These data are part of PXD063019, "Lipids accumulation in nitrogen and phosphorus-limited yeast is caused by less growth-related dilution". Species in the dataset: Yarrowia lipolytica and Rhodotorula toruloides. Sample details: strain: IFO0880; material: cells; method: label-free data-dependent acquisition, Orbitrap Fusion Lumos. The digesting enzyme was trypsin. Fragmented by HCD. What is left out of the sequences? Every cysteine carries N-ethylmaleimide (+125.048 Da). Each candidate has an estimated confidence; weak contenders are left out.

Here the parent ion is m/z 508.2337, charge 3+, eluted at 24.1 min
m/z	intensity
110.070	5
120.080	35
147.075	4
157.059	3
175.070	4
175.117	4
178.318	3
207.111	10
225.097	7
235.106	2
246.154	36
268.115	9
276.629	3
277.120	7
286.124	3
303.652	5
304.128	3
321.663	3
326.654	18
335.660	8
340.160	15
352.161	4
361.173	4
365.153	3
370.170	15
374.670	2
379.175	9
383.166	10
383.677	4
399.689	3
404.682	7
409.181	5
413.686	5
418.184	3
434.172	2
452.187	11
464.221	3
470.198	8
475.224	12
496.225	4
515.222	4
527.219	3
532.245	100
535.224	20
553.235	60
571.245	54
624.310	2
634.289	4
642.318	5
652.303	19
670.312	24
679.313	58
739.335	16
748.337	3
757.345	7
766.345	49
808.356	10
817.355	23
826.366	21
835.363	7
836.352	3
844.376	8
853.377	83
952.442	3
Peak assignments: [(175.117, "y1 +R"), (246.154, "y2 +A"), (475.224, "y4 +ND"), (532.245, "y5 +G"), (679.313, "y6 +F"), (340.160, "y6++"), (766.345, "y7 +S"), (383.677, "y7++"), (853.377, "y8 +S"), (952.442, "y9 +V"), (225.097, "b2 +HS"), (383.166, "b4 +SA"), (470.198, "b5 +S"), (571.245, "b6 +T"), (286.124, "b6++"), (670.312, "b7 +V"), (335.660, "b7++"), (757.345, "b8 +S"), (379.175, "b8++"), (844.376, "b9 +S"), (496.225, "b10++ +F"), (515.222, "y5-NH3"), (748.337, "y7-H2O"), (374.670, "y7-H2O++"), (835.363, "y8-H2O"), (836.352, "y8-NH3"), (418.184, "y8-H2O++"), (365.153, "b4-H2O"), (452.187, "b5-H2O"), (553.235, "b6-H2O"), (277.120, "b6-H2O++"), (652.303, "b7-H2O"), (326.654, "b7-H2O++"), (739.335, "b8-H2O"), (370.170, "b8-H2O++"), (826.366, "b9-H2O"), (413.686, "b9-H2O++"), (642.318, "a7"), (147.075, "int. SS-CO"), (157.059, "int. SS-H2O"), (175.070, "int. SS"), (207.111, "int. SF-CO"), (235.106, "int. SF"), (110.070, "imm H"), (120.080, "imm F")]
Proposed peptides:
#1 HSSASTVSSFGNDAR	99%
Chemical formula: C61H95N21O25 | Calculated monoisotopic mass: 1521.6808 Da | Mass error: -1.0 ppm | Intensity explained: 87% | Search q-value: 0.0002 | Precursor neutral mass: 1521.679 Da | Residues whose order the peaks leave open: H1-S2, S3-A4, N12-D13